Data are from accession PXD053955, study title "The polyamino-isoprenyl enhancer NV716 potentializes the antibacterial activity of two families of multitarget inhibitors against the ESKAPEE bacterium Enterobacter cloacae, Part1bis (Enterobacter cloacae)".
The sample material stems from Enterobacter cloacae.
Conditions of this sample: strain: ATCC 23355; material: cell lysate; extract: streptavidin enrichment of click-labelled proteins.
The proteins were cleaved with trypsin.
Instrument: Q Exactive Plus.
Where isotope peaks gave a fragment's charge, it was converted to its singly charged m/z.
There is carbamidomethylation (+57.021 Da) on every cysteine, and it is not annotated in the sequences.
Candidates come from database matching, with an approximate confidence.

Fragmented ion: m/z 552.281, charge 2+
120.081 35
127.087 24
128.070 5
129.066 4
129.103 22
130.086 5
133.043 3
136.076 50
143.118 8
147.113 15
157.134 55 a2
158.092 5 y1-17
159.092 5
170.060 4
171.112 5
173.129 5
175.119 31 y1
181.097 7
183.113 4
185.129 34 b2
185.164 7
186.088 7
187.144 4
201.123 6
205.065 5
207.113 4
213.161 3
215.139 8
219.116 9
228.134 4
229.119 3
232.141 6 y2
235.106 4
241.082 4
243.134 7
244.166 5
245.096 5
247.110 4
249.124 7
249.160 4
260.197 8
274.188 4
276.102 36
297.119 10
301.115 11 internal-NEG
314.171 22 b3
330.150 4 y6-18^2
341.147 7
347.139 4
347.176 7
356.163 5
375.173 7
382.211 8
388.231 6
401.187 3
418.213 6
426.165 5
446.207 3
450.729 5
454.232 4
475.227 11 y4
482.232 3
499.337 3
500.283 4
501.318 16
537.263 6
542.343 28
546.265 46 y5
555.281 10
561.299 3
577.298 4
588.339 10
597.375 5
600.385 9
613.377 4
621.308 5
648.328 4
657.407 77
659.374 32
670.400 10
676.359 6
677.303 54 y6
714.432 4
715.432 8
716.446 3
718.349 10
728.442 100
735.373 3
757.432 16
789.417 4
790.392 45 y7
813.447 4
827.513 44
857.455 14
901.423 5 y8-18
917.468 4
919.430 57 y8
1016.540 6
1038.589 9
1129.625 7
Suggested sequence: AIELMANEGR [99%]
Modified residues: none | Intensity explained: 30% | Cleavages seen: 7 of 9 | Neutral mass: 1102.547 Da